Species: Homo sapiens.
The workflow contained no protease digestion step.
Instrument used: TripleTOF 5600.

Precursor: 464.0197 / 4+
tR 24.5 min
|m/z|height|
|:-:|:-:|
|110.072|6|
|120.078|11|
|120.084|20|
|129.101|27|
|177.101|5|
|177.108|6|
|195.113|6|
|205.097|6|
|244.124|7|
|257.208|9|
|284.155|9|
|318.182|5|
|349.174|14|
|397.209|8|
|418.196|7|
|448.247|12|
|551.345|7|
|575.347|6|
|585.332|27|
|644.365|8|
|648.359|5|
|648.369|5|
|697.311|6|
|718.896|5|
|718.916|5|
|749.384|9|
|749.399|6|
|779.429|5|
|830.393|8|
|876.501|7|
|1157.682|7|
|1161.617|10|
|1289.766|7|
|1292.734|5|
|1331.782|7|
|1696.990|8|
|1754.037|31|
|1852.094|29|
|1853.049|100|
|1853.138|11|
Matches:
* VGFIFKNGKITSIVKDS - 0.99
Calculated monoisotopic mass: 1852.0458 Da
Intensity explained: 28%
Species: Homo sapiens
Measured neutral mass: 1852.050 Da
What each peak is:
* 120.08 = imm F
* 129.10 = a2+
* 318.18 = internal GFI
* 349.17 = y3+
* 448.25 = y4+
* 585.33 = y16+++
* 648.36 = y6+
* 718.92 = y13++
* 749.40 = y7+
* 1289.77 = y12+
* 1292.73 = b12+
* 1696.99 = y15+